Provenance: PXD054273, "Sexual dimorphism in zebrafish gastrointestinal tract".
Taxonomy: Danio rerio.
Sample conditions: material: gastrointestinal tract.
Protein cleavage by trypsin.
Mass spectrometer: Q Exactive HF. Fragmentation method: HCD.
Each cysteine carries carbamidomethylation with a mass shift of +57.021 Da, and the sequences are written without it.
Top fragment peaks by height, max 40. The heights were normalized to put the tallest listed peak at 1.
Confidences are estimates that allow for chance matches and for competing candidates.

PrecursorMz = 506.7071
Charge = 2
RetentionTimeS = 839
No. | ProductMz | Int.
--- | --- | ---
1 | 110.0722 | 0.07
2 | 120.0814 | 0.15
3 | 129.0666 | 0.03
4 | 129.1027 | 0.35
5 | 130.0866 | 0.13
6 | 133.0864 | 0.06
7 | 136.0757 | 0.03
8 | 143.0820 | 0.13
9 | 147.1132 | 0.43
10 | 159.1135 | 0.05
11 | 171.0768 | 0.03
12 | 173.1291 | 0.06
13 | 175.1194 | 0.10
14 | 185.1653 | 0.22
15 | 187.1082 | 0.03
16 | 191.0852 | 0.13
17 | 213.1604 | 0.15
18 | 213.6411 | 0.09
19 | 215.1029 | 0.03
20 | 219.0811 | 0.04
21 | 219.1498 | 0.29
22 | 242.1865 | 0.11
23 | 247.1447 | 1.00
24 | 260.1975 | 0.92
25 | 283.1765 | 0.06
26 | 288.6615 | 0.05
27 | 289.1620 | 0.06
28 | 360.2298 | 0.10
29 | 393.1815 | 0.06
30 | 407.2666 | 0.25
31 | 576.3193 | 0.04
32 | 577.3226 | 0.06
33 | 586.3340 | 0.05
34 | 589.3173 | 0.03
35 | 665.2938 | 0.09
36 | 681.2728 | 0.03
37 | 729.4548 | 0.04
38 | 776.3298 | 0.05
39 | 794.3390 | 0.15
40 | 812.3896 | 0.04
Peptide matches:
1. SMETEMER 90%
Modified residues: none | Chemical formula: C38H65N11O17S2 | Backbone bonds with an ion: 3 of 7 | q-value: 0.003 | Protein: Complement C1q-like protein 3 (LOC103910098, A0A8M3B7U7) | Taxon: Danio rerio | Measured neutral mass: 1011.400 Da
Assigned peaks:
175.1194: y_1+
191.0852: a_2+
219.0811: b_2+
665.2938: y_5+
776.3298: y_6-H2O+
794.3390: y_6+